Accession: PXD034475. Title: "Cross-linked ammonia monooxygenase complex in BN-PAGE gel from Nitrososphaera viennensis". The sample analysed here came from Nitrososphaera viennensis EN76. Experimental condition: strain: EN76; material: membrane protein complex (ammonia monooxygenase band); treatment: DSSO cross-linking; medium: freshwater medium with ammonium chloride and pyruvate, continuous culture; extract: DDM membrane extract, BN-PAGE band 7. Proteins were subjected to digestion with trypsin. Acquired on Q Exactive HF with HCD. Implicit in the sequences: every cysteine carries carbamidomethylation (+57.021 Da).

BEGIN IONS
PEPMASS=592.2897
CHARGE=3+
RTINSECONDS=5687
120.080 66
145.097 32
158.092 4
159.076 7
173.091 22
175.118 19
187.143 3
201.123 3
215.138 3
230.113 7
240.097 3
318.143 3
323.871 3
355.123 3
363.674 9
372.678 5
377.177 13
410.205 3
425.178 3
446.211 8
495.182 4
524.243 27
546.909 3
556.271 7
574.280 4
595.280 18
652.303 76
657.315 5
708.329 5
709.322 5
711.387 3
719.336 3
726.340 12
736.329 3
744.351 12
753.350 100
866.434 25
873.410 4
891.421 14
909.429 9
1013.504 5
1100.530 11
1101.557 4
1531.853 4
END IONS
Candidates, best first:
  TAGGSSLTSFITGAFSDR (prob. 99%)
Mods: none
Elemental formula: C76H119N21O28
Calculated mass: 1773.8533 Da
Matched intensity: 86%
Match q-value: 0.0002
From protein: Uncharacterized protein (NVIE_015560, A0A060HKN7)
Residues: 94-111
Order taken from the database: T1-A2, G4-L7, S16-D17
What each peak is: 120.080 = imm F, 145.097 = a2, 158.092 = y1-NH3, 159.076 = TG internal, 173.091 = b2, 175.118 = y1, 187.143 = LT-CO internal, 201.123 = SL internal, 215.138 = LT internal, 230.113 = b3, 318.143 = y6-NH3^2, 377.177 = y3, 524.243 = y4, 556.271 = b7-H2O, 574.280 = b7, 595.280 = y5, 652.303 = y6, 657.315 = b8-H2O, 736.329 = y7-NH3, 744.351 = b9-H2O, 753.350 = y7, 866.434 = y8, 891.421 = b10-H2O, 909.429 = b10, 1013.504 = y9, 1100.530 = y10